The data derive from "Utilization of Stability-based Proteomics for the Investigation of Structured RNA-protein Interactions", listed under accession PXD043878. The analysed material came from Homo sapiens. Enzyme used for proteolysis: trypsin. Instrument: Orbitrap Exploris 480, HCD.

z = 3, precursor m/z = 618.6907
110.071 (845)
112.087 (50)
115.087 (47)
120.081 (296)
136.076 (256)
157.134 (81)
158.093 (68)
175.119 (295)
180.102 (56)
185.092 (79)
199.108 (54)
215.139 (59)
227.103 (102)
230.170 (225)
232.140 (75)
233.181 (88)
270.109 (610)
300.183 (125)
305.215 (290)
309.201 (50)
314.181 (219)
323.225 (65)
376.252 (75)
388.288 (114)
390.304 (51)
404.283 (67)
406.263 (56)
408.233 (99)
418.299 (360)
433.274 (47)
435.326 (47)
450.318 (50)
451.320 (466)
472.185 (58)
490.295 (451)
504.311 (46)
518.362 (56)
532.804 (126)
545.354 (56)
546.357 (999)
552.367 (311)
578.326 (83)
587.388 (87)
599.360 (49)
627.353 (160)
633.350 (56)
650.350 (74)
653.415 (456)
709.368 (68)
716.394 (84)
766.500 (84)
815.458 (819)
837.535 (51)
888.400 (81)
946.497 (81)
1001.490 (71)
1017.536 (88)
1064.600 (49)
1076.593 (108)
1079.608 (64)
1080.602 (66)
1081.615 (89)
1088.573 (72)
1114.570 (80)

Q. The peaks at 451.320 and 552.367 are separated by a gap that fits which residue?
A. With a residue mass of 101.048, threonine (T) matches the gap of 101.047.

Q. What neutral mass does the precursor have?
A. 1853.050 Da, which is the difference m/z − 1.00728 multiplied by 3.

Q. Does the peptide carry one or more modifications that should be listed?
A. Yes (a TMTpro tag on the N-terminus and a TMTpro tag on K12).

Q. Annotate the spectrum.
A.
451.320 y1 +K(tmtpro)
552.367 y2 +T
653.415 y3 +T
766.500 y4 +I
837.535 y5 +A
418.299 b1 +(tmtpro)-L
546.357 b2 +Q
815.458 b5 +PGD
946.497 b6 +M
1017.536 b7 +A
1088.573 b8 +A
390.304 a1
518.362 a2
270.109 internal PGD
472.185 internal PGDMA
305.215 tag ion

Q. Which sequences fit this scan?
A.
  (tmtpro)-LQPGDMAAITTK(tmtpro) | 0.99

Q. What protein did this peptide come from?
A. Superkiller complex protein 2 (SKIC2, Q15477), residues 920 to 931.

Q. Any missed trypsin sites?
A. Count: 0.